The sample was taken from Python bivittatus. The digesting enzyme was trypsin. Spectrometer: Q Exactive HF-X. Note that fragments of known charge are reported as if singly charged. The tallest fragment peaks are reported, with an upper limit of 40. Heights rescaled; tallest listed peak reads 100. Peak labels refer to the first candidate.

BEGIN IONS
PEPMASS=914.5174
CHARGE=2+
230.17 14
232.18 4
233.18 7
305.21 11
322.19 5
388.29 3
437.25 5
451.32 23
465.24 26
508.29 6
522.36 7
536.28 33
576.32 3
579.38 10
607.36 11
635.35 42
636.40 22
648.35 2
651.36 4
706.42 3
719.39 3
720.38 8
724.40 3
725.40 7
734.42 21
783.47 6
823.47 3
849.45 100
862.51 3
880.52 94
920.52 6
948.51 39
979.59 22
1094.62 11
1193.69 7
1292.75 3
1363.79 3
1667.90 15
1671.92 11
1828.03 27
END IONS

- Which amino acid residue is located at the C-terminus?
  K (lysine).

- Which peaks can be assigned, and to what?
  b5 (849.45) | y6 (880.52) | b3 (635.35) | b6 (948.51) | b2 (536.28) | precursor (1828.03) | b1 (465.24) | y1 (451.32) | y4 (636.40) | y7 (979.59) | b4 (734.42) | a3 (607.36) | y8 (1094.62) | intact tag (305.21) | y3 (579.38) | y9 (1193.69) | y2 (522.36) | a6 (920.52) | a2 (508.29) | y5 (783.47) | a1 (437.25) | y10 (1292.75) | a4 (706.42) | y11 (1363.79)

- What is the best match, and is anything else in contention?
  [+304.2071]-C[+57.0215]AVVDVPFGGAK[+304.2071], very strong

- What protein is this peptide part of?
  Glutamate dehydrogenase 1, mitochondrial (LOC103064736, A0A9F2RD09), residues 186 to 197; number of other genes with the same peptide: 1.

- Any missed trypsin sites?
  No site was missed.